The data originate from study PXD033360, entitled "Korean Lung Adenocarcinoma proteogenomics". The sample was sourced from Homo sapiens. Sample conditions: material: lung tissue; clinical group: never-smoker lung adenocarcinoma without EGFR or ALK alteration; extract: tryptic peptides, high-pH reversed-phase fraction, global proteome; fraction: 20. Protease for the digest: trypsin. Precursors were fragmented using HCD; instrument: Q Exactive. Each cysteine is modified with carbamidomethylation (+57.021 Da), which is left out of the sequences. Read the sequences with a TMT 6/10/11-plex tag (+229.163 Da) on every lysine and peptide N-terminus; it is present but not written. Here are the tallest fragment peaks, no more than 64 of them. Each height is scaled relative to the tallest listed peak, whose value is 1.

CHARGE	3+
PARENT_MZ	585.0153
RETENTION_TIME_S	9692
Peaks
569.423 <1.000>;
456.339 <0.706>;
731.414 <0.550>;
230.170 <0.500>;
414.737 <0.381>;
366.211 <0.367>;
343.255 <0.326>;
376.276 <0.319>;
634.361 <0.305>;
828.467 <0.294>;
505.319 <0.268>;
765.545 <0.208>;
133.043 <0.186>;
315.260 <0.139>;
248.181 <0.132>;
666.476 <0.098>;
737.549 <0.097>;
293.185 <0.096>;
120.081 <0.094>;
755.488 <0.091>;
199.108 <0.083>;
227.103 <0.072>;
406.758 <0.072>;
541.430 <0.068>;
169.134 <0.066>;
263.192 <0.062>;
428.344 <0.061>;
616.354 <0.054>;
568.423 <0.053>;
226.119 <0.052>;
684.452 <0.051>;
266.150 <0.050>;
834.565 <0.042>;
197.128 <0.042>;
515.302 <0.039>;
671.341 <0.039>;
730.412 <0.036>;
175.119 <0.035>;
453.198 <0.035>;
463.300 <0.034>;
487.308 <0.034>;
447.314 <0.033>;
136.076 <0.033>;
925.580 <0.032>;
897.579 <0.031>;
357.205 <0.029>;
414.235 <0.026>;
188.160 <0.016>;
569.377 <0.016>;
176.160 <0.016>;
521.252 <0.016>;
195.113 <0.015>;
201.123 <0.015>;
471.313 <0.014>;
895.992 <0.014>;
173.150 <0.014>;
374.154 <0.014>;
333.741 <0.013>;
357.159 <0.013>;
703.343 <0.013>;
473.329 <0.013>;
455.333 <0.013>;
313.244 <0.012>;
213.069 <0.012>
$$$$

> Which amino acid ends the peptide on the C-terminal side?
K = lysine.

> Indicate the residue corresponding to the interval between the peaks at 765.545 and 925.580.
They sit 160.035 apart, and that matches cysteine (C) with carbamidomethylation (residue mass 160.031).

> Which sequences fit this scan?
LLLPVCPPEEK (secure)

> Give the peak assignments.
Imm-C(cam) = 133.043, internal PV-CO = 169.134, internal PP = 195.113, internal PV = 197.128, internal PE-CO = 199.108, internal PE = 227.103, tag ion = 230.170, a1 = 315.260, b1 = 343.255, internal PVC = 357.159, y4-H2O^2+ = 357.205, y4^2+ = 366.211, y1 = 376.276, y5^2+ = 414.737, a2 = 428.344, internal PPEE = 453.198, b2 = 456.339, y2-H2O = 487.308, y2 = 505.319, a3 = 541.430, b3 = 569.423, y3-H2O = 616.354, y3 = 634.361, b4 = 666.476, y4 = 731.414, a5 = 737.549, b5 = 765.545, y5 = 828.467, a6 = 897.579, b6 = 925.580

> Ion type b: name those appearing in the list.
b1, b2, b3, b4, b5 and b6.